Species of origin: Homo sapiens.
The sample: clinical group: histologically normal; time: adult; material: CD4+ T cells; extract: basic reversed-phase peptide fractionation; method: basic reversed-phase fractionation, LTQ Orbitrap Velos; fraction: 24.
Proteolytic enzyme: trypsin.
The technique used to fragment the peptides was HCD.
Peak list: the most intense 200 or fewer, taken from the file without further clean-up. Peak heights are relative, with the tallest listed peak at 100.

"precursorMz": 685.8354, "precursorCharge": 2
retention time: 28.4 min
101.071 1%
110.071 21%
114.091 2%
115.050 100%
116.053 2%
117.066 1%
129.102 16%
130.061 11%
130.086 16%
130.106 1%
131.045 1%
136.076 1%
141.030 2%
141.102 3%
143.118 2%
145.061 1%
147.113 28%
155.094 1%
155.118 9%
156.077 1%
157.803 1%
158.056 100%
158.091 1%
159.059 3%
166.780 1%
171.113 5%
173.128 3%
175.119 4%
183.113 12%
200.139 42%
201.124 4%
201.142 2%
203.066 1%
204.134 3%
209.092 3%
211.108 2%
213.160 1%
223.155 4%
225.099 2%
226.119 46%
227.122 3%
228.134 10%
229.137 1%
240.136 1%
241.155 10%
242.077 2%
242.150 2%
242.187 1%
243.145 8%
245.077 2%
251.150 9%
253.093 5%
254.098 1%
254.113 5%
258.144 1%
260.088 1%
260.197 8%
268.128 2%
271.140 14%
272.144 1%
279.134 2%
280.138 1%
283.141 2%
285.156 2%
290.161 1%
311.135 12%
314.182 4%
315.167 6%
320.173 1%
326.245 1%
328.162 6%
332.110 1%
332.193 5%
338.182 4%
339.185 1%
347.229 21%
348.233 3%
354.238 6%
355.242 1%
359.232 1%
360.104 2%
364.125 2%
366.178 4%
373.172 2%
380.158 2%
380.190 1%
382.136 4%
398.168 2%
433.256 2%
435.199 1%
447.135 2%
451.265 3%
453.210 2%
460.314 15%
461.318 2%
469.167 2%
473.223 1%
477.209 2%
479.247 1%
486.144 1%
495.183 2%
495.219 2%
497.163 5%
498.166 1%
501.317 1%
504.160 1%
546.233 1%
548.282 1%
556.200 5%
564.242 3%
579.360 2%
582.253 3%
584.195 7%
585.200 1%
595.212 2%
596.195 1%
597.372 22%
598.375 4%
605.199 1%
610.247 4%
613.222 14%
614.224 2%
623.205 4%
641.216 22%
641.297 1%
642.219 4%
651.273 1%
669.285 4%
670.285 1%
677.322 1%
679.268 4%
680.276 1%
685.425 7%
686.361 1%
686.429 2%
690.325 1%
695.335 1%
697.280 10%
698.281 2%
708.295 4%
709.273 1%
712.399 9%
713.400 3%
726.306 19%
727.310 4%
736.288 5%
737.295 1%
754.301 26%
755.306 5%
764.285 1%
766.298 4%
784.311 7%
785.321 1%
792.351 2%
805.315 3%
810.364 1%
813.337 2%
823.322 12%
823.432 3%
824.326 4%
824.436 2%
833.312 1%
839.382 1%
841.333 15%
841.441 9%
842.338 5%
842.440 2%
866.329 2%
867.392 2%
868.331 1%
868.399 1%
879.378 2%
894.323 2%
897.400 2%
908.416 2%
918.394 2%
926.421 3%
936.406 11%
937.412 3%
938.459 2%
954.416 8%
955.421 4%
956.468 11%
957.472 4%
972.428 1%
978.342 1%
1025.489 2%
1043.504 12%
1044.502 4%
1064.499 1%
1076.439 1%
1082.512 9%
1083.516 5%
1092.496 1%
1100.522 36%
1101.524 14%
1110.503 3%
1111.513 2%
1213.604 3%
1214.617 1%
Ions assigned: y1 +K 147.113, y2 +L 260.197, y3 +S 347.229, y4 +L 460.314, y5 +H 597.372, y6 +D 712.399, y7 +E 841.441, y8 +D 956.468, y9 +S 1043.504, y10 +G 1100.522, y11 +I 1213.604, b1 +[+43.0058]-N 158.056, b2 +I 271.140, b3 +G 328.162, y1-H2O 129.102, y1-NH3 130.086, y2-H2O 242.187, y5-H2O 579.360, y7-H2O 823.432, y8-H2O 938.459, y9-H2O 1025.489, y10-H2O 1082.512, b2-NH3 254.113, b3-NH3 311.135, b4-NH3 398.168, b8-NH3 894.323, a1 130.061, a2 243.145, precursor-NH3^2 677.322, internal GS-CO 117.066, internal IG-CO 143.118, internal GS 145.061, internal IG 171.113, internal LS-CO 173.128, internal LS-H2O 183.113, internal LS 201.124, internal SD 203.066, internal HL-CO 223.155, internal DH-CO 225.099, internal IGS-H2O 240.136, internal GSD-H2O 242.077, internal DE 245.077, internal HL 251.150, internal DH 253.093, internal IGS 258.144, internal GSD 260.088, internal HLS-H2O 320.173, internal SDE 332.110, internal HLS 338.182, internal DED 360.104, internal EDH-H2O 364.125, internal DHL 366.178, internal IGSD 373.172, internal EDH 382.136, internal SDED 447.135, internal HLSL 451.265, internal DHLS 453.210, internal EDHL 495.219, internal DEDH 497.163, immonium H 110.071, y1-H2O M+1 130.106, b1 M+1 159.059, internal DH M+1 254.098, b2 M+1 272.144, internal HLS M+1 339.185, y3 M+1 348.233, y4 M+1 461.318, internal DEDH M+1 498.166, y5 M+1 598.375, y6 M+1 713.400, y7-H2O M+1 824.436, y7 M+1 842.440, y8 M+1 957.472, y9 M+1 1044.502, y10-H2O M+1 1083.516, y10 M+1 1101.524, y11 M+1 1214.617
Best candidate: [+43.0058]-NIGSDEDHLSLK
Posterior probability: 99%
Modified residues: carbamylation on the N-terminus
Elemental formula: C56H91N17O23
Bond coverage: 11 of 11
Protein match: T-cell surface glycoprotein CD3 epsilon chain (CD3E, P07766)
Residues: 74-85
Organism: Homo sapiens